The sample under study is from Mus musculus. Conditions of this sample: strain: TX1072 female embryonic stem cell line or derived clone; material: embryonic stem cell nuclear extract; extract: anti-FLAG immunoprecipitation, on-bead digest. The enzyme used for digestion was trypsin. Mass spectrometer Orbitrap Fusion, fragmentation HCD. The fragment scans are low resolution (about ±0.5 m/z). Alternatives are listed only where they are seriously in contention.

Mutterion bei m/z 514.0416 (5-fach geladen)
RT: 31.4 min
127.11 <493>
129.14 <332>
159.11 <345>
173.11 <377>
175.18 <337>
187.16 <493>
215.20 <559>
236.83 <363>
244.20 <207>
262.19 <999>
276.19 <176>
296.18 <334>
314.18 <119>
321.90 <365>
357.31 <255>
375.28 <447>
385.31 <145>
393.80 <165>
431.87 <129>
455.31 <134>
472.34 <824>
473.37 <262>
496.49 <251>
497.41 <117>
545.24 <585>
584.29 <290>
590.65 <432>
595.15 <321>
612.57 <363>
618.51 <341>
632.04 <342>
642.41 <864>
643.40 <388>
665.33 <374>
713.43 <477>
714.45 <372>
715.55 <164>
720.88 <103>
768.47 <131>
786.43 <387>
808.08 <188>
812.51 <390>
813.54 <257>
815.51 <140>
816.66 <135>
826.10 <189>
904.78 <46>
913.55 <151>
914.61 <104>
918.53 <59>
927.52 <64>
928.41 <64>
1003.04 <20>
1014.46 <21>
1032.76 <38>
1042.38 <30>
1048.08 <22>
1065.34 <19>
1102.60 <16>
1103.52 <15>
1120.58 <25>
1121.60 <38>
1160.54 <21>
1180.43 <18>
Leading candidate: GDQSWITKHDDSEDHTIEPLSR, confident, 99%
Elemental formula: C108H164N32O41
Error: -0.6 ppm
Share of listed intensity explained: 44%
Bonds covered: 10 of 21
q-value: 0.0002
Protein: Zinc finger protein 185 (Zfp185, G5E8W8)
Protein's organism: Mus musculus
Observed mass: 2565.172 Da
Order taken from the database: G1-D2, Q3-W5, I6-K8, H9-D14, I17-E18
Peak assignments:
159.11	W immonium
173.11	b2
175.18	y1
236.83	y4^2
244.20	y2-H2O
262.19	y2
357.31	y3-H2O
375.28	y3
455.31	y4-NH3
472.34	y4
473.37	y4 iso1
618.51	b16^3
642.41	y11^2 or b11^2
665.33	y17^3
714.45	y6
715.55	y6 iso1
808.08	b14^2
815.51	y7
826.10	y14^2
1048.08	b18^2